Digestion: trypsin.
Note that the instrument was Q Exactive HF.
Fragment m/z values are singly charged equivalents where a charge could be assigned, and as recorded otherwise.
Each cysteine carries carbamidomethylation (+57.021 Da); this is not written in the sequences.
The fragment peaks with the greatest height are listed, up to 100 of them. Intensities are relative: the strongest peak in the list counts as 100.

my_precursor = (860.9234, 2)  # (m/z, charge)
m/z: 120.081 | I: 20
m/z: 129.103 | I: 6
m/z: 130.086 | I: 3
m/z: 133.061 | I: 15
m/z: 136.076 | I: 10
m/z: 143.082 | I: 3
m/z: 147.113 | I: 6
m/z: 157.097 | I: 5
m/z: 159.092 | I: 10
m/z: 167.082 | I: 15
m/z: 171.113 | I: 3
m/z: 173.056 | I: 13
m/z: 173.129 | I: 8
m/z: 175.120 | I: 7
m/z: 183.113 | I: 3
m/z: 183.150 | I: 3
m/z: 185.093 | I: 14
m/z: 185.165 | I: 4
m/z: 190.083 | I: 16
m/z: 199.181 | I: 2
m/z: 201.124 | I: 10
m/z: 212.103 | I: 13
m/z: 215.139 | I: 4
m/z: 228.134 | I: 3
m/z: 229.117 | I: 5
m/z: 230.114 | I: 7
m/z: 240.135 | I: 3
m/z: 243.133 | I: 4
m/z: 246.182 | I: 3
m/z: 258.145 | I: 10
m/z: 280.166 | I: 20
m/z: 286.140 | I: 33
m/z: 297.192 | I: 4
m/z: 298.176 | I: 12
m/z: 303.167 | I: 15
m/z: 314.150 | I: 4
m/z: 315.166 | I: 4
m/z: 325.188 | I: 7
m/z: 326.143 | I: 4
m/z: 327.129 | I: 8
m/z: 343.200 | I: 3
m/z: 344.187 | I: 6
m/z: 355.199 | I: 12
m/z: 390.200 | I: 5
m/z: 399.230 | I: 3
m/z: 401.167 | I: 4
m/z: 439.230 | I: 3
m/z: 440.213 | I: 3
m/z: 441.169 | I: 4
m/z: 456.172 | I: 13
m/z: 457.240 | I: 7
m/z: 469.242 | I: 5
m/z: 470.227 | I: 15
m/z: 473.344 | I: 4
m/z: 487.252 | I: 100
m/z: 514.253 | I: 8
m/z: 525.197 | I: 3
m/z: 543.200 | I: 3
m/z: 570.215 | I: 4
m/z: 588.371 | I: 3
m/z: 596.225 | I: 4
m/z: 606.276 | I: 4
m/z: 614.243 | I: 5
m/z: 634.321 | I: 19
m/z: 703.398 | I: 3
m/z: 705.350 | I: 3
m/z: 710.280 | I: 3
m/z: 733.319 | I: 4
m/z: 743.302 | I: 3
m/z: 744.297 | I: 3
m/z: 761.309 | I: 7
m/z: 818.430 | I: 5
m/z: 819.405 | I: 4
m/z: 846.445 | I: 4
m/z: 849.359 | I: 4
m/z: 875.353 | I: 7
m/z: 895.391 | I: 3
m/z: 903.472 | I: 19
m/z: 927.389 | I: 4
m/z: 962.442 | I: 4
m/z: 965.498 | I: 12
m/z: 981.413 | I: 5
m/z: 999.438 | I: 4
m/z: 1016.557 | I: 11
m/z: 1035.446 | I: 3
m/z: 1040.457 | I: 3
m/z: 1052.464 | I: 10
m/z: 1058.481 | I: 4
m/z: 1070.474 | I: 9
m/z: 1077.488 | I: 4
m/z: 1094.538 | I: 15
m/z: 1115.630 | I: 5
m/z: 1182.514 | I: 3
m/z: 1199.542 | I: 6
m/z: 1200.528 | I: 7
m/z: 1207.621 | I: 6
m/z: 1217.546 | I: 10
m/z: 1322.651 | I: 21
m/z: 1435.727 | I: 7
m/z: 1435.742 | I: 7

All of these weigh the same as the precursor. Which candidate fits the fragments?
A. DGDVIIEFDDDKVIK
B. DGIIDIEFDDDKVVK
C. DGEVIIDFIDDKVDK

B

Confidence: 0.90
Labelled peaks: 120.08 [immonium F]; 129.10 [y(1)-H2O]; 130.09 [y(1)-NH3]; 147.11 [y(1)]; 173.06 [b(2)]; 246.18 [y(2)]; 258.15 [a(3)]; 286.14 [b(3)]; 343.20 [internal DKV]; 399.23 [b(4)]; 473.34 [y(4)]; 514.25 [b(5)]; 588.37 [y(5)]; 703.40 [y(6)]; 818.43 [y(7)]; 965.50 [y(8)]; 1094.54 [y(9)]; 1207.62 [y(10)]; 1322.65 [y(11)]; 1435.73 [y(12)]